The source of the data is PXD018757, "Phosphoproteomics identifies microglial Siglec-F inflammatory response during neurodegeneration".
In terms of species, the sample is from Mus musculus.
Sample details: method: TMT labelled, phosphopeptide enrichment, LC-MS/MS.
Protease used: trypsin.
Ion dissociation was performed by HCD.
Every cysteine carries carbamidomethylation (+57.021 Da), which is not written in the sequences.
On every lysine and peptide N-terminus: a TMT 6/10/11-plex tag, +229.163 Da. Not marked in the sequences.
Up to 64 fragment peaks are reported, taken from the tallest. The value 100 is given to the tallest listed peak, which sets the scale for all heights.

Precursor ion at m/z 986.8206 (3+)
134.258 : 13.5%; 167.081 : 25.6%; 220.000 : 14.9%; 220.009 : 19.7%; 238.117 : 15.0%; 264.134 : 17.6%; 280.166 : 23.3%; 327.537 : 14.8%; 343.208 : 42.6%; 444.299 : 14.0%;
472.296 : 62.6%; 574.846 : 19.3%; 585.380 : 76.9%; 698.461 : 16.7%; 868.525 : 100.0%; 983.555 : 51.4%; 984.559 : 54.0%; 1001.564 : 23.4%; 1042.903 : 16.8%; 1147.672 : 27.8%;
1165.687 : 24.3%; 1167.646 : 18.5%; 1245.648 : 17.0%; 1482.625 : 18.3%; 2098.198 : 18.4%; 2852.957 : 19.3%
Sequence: ELILSSEPS[Phospho]PAVT[Phospho]PVT[Phospho]PTTLIAPR
Probability: 80%
Also possible: something else, probability 20%
Peak labels: 343.21 y3, 444.30 a2, 472.30 b2, 585.38 b3, 698.46 b4, 868.53 y8, 983.56 b7-H2O, 984.56 b7-H2O 13C, 1001.56 b7, 1147.67 y11-H3PO4, 1167.65 b9-H3PO4, 1245.65 y11